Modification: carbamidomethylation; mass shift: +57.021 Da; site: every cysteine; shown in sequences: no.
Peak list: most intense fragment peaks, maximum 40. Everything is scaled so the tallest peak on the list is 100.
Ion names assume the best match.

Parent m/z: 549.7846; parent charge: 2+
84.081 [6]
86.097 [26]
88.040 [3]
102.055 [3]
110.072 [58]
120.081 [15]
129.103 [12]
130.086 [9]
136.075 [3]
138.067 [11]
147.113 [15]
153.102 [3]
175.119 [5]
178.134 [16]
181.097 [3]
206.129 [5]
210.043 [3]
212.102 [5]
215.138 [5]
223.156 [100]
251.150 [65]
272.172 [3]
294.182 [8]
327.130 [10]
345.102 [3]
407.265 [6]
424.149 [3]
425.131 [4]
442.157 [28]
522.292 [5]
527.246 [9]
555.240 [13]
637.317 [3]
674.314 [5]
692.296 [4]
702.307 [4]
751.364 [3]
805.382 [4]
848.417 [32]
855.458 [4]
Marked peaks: y1 147.113, y2 294.182, y3 407.265, y4 522.292, y5 637.317, y6 751.364, y7 848.417, b2 251.150, b6 692.296, b7 805.382, y1-H2O 129.103, y1-NH3 130.086, a2 223.156, internal PN 212.102, internal PND 327.130, internal NDD 345.102, internal PNDD 442.157, internal PNDDL 555.240, internal PNDDLF 702.307, immonium K-NH3 84.081, immonium L/I 86.097, immonium D 88.040, immonium H 110.072, immonium F 120.081
Putative peptide: HLPNDDLFK, confident
Modifications: none | Elemental formula: C50H75N13O15 | Share of listed intensity explained: 84% | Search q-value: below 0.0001 | Source protein: Probable citrate synthase, mitochondrial (cts-1, P34575) | Precursor neutral mass: 1097.555 Da

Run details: The study covers Caenorhabditis elegans and Homo sapiens. The digesting enzyme was trypsin. Measured on Q Exactive HF (HCD).